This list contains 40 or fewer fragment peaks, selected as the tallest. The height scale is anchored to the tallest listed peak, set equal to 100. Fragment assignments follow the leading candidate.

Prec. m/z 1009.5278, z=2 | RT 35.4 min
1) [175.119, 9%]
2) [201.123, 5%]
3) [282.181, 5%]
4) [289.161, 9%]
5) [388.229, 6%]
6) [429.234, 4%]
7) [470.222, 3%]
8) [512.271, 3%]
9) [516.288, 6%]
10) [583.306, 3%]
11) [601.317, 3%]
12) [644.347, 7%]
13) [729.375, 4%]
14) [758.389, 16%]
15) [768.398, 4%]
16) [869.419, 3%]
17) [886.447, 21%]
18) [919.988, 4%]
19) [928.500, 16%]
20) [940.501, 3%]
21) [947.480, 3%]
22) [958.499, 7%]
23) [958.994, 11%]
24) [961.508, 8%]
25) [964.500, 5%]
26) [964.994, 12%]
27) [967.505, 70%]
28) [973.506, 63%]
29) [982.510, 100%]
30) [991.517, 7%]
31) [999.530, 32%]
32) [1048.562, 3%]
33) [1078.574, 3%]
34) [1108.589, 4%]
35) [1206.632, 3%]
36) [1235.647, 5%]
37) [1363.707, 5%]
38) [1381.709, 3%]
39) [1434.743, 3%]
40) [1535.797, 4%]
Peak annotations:
m/z 175.119: y1
m/z 289.161: y2
m/z 388.229: y3
m/z 516.288: y4
m/z 644.347: y5
m/z 758.389: y6
m/z 886.447: y7
m/z 999.530: y8
m/z 201.123: b2
m/z 429.234: b4
m/z 601.317: b6
m/z 729.375: b7
m/z 869.419: y7-NH3
m/z 982.510: y8-NH3
m/z 282.181: b3-H2O
m/z 512.271: b5-H2O
m/z 583.306: b6-H2O
ID: ISVETAQK(hex)LQNQQVNR
Estimated probability: 90%
Competing matches: -
Modified residues: a hexose on K8 | Mass error: -1.5 ppm | Cleavages seen: 12 of 15 | Measured neutral mass: 2017.041 Da | Stretches of unproven order: I1-S2, V3-E4, T5-A6

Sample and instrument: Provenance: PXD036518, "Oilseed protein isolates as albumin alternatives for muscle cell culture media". Experimental condition: organism: Brassica napus; material: rapeseed protein isolate; extract: alkaline extraction, acid precipitation, soluble at pH 7.2, ultrafiltration 3 kDa. Enzyme used for proteolysis: trypsin. Measured on Orbitrap Exploris 480 (HCD).